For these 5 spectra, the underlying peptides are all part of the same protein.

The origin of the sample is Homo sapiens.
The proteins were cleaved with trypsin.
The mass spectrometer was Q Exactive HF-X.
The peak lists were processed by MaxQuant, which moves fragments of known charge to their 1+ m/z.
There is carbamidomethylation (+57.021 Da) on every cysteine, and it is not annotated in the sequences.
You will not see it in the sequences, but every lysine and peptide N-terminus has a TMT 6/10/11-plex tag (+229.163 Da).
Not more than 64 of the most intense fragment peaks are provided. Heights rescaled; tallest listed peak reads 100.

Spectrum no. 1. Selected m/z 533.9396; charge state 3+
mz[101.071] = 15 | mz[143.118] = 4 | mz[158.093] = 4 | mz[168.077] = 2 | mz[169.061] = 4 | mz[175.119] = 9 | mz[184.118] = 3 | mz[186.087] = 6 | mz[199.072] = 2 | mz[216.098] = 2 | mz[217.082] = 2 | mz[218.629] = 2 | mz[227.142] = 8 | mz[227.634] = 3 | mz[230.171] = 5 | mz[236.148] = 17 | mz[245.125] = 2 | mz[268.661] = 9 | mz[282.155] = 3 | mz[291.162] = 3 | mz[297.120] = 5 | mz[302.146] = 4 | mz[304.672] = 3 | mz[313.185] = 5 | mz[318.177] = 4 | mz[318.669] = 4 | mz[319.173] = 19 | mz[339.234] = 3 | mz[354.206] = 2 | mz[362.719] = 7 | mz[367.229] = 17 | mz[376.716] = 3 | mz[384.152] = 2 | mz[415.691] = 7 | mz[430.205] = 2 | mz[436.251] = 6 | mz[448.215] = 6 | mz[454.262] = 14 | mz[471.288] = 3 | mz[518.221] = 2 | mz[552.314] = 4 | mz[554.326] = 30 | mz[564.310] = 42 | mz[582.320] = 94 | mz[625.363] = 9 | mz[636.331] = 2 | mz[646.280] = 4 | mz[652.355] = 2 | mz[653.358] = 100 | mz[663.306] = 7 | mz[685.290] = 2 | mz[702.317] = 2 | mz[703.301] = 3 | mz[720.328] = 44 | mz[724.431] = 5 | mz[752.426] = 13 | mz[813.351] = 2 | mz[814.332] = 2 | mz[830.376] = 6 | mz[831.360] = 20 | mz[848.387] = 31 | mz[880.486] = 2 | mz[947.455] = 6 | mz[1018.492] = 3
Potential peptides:
1) HSQAVQGQSEGSR (secure)
Explained peaks: b4 at 653.358 | b3 at 582.320 | y7 at 720.328 | b3-H2O at 564.310 | y8 at 848.387 | a3 at 554.326 | y8-NH3 at 831.360 | y3 at 319.173 | b1 at 367.229 | Q immonium at 101.071 | b2 at 454.262 | b5 at 752.426 | a4 at 625.363 | y1 at 175.119 | y8-H2O 2+ at 415.691 | y6 at 663.306 | b2-H2O at 436.251 | y9 at 947.455 | y4 at 448.215 | int. QG at 186.087 | y8-H2O at 830.376 | tag ion at 230.171 | a5 at 724.431 | y1-NH3 at 158.093 | y6-NH3 at 646.280 | y3-NH3 at 302.146 | b4-NH3 2+ at 318.669 | b4-H2O 2+ at 318.177 | b5 2+ at 376.716 | b2 2+ at 227.634 | a1 at 339.234 | y7-NH3 at 703.301 | y10 at 1018.492 | b1 2+ at 184.118 | int. SE-H2O at 199.072 | y4-NH3 2+ at 216.098 | y4-H2O at 430.205 | y7-H2O at 702.317 | y5-NH3 at 518.221 | b4-NH3 at 636.331 | y2-NH3 at 245.125 | b2-H2O 2+ at 218.629 | b6 at 880.486 | int. SE at 217.082

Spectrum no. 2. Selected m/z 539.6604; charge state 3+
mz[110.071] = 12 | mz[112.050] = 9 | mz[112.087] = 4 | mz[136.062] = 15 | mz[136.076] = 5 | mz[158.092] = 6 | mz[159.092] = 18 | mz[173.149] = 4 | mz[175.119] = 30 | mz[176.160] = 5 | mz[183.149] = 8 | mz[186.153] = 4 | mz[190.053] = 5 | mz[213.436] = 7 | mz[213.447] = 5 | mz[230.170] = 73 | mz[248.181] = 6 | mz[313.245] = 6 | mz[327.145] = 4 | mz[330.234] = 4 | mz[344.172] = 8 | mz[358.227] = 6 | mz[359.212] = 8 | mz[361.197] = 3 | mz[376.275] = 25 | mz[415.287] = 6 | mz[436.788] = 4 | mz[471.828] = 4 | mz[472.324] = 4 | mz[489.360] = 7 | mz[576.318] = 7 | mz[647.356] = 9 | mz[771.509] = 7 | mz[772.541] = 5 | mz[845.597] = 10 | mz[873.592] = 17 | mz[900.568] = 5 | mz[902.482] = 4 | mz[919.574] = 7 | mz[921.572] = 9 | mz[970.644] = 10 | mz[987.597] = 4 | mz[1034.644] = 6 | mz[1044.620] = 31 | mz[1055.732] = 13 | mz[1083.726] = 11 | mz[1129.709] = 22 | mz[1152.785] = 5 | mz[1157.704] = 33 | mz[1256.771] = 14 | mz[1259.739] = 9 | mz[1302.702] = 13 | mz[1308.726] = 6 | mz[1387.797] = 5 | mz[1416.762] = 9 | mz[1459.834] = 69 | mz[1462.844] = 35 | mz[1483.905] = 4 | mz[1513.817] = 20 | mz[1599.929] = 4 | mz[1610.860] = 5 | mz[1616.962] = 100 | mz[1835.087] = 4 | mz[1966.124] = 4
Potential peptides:
1) QKGQSGLVWR (secure)
Explained peaks: parent at 1616.962 | tag ion at 230.170 | b7 at 1157.704 | b6 at 1044.620 | y1 at 175.119 | a7 at 1129.709 | W immonium at 159.092 | b8 at 1256.771 | y9 at 1259.739 | y2-NH3 at 344.172 | y1-NH3 at 158.092 | b1 at 358.227 | b4 at 900.568 | y8 at 902.482 | b5 at 987.597 | R-NH3 immonium at 112.087 | a1 at 330.234 | y2 at 361.197

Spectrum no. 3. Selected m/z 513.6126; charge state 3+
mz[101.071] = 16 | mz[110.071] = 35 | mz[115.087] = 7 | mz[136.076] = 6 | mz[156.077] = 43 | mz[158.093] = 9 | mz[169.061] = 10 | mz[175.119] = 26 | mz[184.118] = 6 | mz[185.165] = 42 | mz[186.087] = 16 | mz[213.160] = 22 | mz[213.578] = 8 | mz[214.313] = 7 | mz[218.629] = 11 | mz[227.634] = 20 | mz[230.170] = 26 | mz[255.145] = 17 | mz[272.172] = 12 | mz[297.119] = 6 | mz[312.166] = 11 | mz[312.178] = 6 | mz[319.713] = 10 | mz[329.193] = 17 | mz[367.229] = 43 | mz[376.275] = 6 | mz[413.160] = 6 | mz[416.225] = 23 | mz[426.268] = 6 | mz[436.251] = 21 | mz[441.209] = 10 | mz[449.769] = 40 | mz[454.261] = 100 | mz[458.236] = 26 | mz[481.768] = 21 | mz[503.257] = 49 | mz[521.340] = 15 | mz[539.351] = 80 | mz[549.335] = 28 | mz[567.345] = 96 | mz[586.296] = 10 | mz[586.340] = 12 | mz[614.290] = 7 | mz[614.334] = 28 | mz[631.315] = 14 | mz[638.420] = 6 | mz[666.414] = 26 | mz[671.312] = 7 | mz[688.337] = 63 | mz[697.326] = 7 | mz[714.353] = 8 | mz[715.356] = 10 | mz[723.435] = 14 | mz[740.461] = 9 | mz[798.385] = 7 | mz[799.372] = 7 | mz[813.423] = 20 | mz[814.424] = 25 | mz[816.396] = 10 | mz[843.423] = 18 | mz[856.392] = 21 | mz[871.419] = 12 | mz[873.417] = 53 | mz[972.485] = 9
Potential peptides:
1) HSLVGQGQSSGPR (secure)
Explained peaks: b2 at 454.261 | b3 at 567.345 | a3 at 539.351 | y7 at 688.337 | y9 at 873.417 | y5 at 503.257 | b1 at 367.229 | int. LV-CO at 185.165 | H immonium at 110.071 | b3-H2O at 549.335 | b4 at 666.414 | y1 at 175.119 | tag ion at 230.170 | y4 at 416.225 | int. LV at 213.160 | y9-NH3 at 856.392 | b2-H2O at 436.251 | b2 2+ at 227.634 | y2-NH3 at 255.145 | y3 at 329.193 | int. GQ at 186.087 | Q immonium at 101.071 | b5 at 723.435 | y6 at 631.315 | y2 at 272.172 | y3-NH3 at 312.166 | b2-H2O 2+ at 218.629 | y8 at 816.396 | y10 at 972.485 | y1-NH3 at 158.093 | y7-NH3 at 671.312 | y8-H2O at 798.385 | y6-NH3 at 614.290 | y8-NH3 at 799.372 | a4 at 638.420 | a2 at 426.268 | b1 2+ at 184.118

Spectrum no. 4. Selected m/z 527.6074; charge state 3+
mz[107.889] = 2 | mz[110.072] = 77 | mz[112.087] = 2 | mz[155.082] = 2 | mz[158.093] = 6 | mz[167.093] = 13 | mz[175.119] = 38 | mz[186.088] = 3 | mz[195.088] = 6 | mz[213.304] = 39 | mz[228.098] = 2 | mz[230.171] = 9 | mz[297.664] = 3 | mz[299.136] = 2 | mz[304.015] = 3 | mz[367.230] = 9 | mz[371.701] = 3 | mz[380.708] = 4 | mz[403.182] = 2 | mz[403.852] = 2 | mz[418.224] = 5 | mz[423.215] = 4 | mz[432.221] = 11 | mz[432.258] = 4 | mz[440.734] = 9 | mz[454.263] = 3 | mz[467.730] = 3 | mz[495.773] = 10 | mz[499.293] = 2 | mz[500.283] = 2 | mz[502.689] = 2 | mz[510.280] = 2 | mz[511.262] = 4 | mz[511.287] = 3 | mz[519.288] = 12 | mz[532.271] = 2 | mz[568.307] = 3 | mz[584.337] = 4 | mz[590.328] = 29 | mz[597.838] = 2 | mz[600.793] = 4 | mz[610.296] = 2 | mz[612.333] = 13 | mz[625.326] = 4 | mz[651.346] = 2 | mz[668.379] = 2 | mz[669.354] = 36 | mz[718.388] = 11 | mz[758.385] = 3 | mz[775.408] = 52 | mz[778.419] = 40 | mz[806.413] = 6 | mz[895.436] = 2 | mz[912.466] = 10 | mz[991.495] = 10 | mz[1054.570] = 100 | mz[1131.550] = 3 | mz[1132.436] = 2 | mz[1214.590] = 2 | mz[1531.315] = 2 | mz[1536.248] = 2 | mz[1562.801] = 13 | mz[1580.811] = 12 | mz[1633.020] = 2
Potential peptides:
1) HSGTGHGQASSAVR (secure)
Explained peaks: H immonium at 110.072 | y8 at 775.408 | a6 at 778.419 | y1 at 175.119 | b5 at 669.354 | y6 at 590.328 | b4 at 612.333 | int. GH-CO at 167.093 | parent at 1580.811 | y5 at 519.288 | b7 2+ at 432.221 | y7 at 718.388 | y9 at 912.466 | b8 at 991.495 | tag ion at 230.171 | b1 at 367.230 | b6 at 806.413 | int. GH at 195.088 | y1-NH3 at 158.093 | a4 at 584.337 | y4 at 432.258 | b7-H2O 2+ at 423.215 | int. GQ at 186.088 | b4-H2O 2+ at 297.664 | y8-NH3 at 758.385 | b10-H2O at 1131.550 | b2 at 454.263 | b3 at 511.287 | R-NH3 immonium at 112.087 | y9-NH3 at 895.436 | y13 at 1214.590 | b5-H2O at 651.346

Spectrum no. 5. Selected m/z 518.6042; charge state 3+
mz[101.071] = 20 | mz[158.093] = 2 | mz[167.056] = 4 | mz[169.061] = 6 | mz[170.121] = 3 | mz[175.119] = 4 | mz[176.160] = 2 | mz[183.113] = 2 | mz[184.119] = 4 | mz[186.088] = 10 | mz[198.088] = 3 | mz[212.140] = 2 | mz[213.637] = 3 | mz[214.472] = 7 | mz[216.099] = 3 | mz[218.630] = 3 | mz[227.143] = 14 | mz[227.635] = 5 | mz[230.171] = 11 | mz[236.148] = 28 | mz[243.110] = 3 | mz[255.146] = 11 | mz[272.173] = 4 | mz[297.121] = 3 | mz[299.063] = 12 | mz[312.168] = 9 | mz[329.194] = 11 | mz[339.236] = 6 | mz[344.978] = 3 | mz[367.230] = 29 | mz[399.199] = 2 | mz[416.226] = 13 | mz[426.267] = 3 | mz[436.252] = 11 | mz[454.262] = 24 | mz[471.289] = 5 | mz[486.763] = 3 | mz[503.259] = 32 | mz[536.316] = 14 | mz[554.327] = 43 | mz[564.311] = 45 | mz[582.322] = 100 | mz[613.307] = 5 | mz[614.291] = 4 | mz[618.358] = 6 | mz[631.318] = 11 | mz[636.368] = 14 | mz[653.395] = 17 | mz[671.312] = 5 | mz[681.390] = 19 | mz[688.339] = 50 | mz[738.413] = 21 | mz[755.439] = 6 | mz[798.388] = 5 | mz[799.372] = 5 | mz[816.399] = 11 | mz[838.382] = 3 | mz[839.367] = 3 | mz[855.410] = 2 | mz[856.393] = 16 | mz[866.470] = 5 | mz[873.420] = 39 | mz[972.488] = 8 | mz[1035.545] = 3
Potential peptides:
1) HSQVGQGQSSGPR (secure)
Explained peaks: b3 at 582.322 | y7 at 688.339 | b3-H2O at 564.311 | a3 at 554.327 | y9 at 873.420 | y5 at 503.259 | b1 at 367.230 | b2 at 454.262 | b5 at 738.413 | Q immonium at 101.071 | b4 at 681.390 | a4 at 653.395 | y9-NH3 at 856.393 | y4 at 416.226 | y8 at 816.399 | tag ion at 230.171 | y6 at 631.318 | y3 at 329.194 | y2-NH3 at 255.146 | b2-H2O at 436.252 | int. GQ at 186.088 | y3-NH3 at 312.168 | y10 at 972.488 | a1 at 339.236 | y8-H2O at 798.388 | y7-NH3 at 671.312 | y8-NH3 at 799.372 | b2 2+ at 227.635 | b6 at 866.470 | b10 2+ at 613.307 | b1 2+ at 184.119 | y2 at 272.173 | y6-NH3 at 614.291 | y1 at 175.119 | int. SQ at 216.099 | b2-H2O 2+ at 218.630 | int. GQG at 243.110 | int. SQ-H2O at 198.088 | a2 at 426.267 | y1-NH3 at 158.093 | y4-NH3 at 399.199 | y9-H2O at 855.410

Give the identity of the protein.
Filaggrin (FLG, P20930).